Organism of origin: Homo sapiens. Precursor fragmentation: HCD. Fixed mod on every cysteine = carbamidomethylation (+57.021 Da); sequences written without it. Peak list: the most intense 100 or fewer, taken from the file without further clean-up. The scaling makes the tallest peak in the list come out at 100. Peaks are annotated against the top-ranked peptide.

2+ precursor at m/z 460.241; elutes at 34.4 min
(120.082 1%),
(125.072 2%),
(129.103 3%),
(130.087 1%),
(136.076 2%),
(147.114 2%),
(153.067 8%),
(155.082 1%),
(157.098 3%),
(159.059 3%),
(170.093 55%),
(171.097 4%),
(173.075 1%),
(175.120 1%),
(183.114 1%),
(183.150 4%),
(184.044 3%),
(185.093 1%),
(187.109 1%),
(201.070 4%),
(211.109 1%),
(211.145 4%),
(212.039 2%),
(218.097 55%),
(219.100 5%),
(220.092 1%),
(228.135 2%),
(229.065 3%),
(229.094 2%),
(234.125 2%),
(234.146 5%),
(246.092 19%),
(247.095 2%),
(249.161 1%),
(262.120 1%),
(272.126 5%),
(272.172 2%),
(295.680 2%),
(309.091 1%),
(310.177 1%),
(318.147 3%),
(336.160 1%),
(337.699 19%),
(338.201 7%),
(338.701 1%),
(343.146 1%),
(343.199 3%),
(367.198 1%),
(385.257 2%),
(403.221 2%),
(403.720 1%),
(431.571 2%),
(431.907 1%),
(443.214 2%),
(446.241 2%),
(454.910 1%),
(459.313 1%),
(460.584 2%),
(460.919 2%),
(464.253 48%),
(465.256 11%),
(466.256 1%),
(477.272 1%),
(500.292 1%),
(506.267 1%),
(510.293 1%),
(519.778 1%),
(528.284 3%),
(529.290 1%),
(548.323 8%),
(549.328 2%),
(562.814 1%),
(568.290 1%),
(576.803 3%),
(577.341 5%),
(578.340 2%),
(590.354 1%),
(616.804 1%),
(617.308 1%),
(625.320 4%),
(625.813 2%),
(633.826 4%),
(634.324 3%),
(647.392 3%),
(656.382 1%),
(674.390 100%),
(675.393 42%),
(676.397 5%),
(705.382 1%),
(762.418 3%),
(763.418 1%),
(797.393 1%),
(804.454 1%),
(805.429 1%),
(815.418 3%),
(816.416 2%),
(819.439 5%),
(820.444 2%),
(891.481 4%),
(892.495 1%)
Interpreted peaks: 147.11 is y1 | 310.18 is y2 | 367.20 is y3 | 464.25 is y4 | 577.34 is y5 | 674.39 is y6 | 337.70 is y6^2 | 805.43 is y7 | 403.22 is y7^2 | 246.09 is b2 | 343.15 is b3 | 129.10 is y1-18 | 130.09 is y1-17 | 446.24 is y4-18 | 229.07 is b2-17 | 218.10 is a2 | 155.08 is int. PG | 183.15 is int. PL-28 | 211.15 is int. PL | 318.15 is int. PGY | 528.28 is int. PLPGY | 136.08 is imm Y | 219.10 is a2 iso1 | 247.10 is b2 iso1 | 338.20 is y6^2 iso1 | 338.70 is y6^2 iso2 | 403.72 is y7^2 iso1 | 465.26 is y4 iso1 | 466.26 is y4 iso2 | 529.29 is int. PLPGY iso1 | 578.34 is y5 iso1 | 675.39 is y6 iso1 | 676.40 is y6 iso2
Top candidate: NMPLPGYK, probability 0.99
Modified residues: none | Molecular formula: C42H66N10O11S | Calculated monoisotopic mass: 918.4633 Da | Share of listed intensity explained: 65% | Protein: Plastin-3 (PLS3, P13797) | Position in protein: 45-52 | Order taken from the database: none